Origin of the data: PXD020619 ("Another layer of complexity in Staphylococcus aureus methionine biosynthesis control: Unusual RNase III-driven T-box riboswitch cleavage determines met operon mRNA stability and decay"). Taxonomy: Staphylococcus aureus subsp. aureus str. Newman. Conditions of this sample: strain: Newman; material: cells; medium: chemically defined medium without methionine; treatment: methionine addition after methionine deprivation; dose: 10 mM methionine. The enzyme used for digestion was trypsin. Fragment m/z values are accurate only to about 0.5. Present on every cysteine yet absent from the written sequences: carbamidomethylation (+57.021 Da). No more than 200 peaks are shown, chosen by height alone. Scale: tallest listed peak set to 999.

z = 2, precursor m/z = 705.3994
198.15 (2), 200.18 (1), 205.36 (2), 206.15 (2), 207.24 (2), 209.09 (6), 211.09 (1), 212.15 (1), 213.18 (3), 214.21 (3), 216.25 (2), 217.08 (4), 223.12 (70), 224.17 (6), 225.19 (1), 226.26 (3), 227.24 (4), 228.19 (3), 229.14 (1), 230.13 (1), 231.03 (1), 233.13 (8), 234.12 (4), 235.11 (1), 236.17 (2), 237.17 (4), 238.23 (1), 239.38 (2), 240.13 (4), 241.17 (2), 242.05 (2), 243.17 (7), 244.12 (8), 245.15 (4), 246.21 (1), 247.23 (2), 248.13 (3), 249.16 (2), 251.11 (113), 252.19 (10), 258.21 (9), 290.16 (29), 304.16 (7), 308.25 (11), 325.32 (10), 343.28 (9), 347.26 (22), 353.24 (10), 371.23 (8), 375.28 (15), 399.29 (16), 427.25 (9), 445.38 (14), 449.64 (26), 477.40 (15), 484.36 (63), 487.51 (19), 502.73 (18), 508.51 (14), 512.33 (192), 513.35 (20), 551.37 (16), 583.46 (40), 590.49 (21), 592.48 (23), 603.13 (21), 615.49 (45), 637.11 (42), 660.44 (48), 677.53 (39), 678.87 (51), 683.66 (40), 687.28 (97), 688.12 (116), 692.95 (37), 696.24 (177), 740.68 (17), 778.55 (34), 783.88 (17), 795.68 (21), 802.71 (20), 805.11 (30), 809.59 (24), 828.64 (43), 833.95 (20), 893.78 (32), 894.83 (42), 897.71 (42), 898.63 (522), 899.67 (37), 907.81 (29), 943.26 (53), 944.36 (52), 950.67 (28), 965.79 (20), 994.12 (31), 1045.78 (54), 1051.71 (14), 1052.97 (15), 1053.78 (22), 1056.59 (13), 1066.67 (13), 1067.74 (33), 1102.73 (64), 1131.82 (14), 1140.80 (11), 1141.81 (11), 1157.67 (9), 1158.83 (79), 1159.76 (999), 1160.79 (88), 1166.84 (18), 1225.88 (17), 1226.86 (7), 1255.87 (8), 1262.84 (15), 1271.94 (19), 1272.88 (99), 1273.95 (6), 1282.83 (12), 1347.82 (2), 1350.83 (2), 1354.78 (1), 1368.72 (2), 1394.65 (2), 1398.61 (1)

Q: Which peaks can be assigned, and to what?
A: 615.49 y5; 898.63 y8; 1045.78 y9; 1102.73 y10; 1159.76 y11; 1272.88 y12; 637.11 y12 2+; 251.11 b2; 512.33 b5; 290.16 b3-H2O; 347.26 b4-H2O; 484.36 a5; 696.24 precursor-H2O 2+; 513.35 b5 iso1; 899.67 y8 iso1; 1160.79 y11 iso1; 1273.95 y12 iso1

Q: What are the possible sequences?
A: HIGGFPVSGLFLR[Label:13C(6)15N(4)] (very high, 99%)